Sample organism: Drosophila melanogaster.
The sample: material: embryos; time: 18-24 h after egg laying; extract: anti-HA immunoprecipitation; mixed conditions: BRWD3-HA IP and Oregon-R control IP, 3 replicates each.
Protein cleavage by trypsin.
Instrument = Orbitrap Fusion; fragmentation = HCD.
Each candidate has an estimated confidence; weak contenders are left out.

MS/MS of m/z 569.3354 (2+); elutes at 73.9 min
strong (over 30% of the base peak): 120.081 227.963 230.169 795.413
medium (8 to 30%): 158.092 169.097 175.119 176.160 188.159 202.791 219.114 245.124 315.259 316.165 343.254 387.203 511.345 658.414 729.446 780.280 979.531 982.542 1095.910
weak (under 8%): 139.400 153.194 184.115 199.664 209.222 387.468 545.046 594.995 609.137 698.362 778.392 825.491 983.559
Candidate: (+229.16)-LPAFAFSR
Est. probability: 99%
Next best: -
PTMs: a TMT 6/10/11-plex tag on the N-terminus
Theoretical neutral mass: 1136.6545 Da
Bonds covered: 6 of 7
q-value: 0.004
Organism: Drosophila melanogaster
Observed mass: 1136.656 Da
Order taken from the database: F6-S7
Marked peaks:
m/z 175.119: y1+
m/z 698.362: y6+
m/z 795.413: y7+
m/z 343.254: b1+
m/z 511.345: b3+
m/z 658.414: b4+
m/z 729.446: b5+
m/z 158.092: y1-NH3+
m/z 245.124: y2-NH3+
m/z 778.392: y7-NH3+
m/z 315.259: a1+
m/z 169.097: internal-PA
m/z 219.114: internal-AF
m/z 316.165: internal-PAF
m/z 387.203: internal-PAFA
m/z 120.081: imm F
m/z 230.169: cleaved tag